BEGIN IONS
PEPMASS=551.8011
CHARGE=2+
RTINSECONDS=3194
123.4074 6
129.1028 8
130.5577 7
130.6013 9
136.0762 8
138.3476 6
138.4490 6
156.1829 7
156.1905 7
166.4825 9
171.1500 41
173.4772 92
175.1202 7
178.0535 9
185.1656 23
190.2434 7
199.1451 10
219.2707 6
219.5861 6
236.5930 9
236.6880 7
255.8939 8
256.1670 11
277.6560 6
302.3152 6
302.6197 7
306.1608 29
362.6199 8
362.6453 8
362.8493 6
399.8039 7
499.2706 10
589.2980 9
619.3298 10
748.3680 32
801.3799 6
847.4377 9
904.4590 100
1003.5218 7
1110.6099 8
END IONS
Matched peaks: {"a2": 171.1500, "y1": 175.1202, "b2": 199.1451, "b3": 256.1670, "y2": 306.1608, "y5": 619.3298, "y6": 748.3680, "y7": 847.4377, "y8": 904.4590, "y9": 1003.5218}
Top candidate: VVGVEVVDMR [0.99]
Modifications: none
Elemental formula: C47H83N13O15S
Monoisotopic mass: 1101.5852 Da
Error: +2.2 ppm
Bonds covered: 7 of 9
Protein: Pyridine nucleotide-disulfide oxidoreductase (DVU_1772, Q72B66)
Organism: Nitratidesulfovibrio vulgaris
Measured neutral mass: 1101.588 Da

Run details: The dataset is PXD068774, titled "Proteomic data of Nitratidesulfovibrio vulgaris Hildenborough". Organism of origin: Nitratidesulfovibrio vulgaris str. Hildenborough. The sample: strain: Hildenborough DSM 644; material: whole cell pellet; treatment: no sulfamethoxazole; dose: 0 µM; medium: hydrogen, acetate, sulfate; time: day 31, late stationary phase; extract: tryptic digest of crude extract. Proteolysis: trypsin. MS2 spectra: HCD, acquired on Orbitrap Fusion.